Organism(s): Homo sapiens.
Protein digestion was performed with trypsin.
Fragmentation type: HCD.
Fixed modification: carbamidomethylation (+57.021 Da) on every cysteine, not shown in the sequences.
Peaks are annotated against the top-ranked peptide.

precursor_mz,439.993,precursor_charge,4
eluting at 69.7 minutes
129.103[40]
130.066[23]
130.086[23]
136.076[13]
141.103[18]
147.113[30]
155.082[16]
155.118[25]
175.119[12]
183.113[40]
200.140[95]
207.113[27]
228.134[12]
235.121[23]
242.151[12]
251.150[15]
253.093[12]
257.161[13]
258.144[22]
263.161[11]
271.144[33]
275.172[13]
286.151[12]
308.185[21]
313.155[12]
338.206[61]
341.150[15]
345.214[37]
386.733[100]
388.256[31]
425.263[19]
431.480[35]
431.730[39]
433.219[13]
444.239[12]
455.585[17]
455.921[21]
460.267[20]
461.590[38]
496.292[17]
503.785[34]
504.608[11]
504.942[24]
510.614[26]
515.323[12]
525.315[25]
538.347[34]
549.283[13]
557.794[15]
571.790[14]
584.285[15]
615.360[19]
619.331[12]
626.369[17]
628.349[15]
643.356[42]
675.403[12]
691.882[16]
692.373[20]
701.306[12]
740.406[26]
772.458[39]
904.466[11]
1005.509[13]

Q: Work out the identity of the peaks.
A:
129.103 y1-18
130.086 y1-17
147.113 y1
200.140 a2
228.134 b2
257.161 y2-18
258.144 y2-17
263.161 y4^2
275.172 y2
388.256 y3
433.219 int. FER
444.239 y7^2
461.590 y11^3
496.292 int. ERPL
510.614 y12^3
525.315 y4
626.369 y5
691.882 y11^2
740.406 y6

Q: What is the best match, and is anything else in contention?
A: {"NLFERPLFNTHLQK": 0.99}
Probable co-eluting peptide: EALSFPHLHLR, charge 3, m/z 440.58; its peaks: y1 175.119, y3 425.263, y4 538.347, y5 675.403, y6 772.458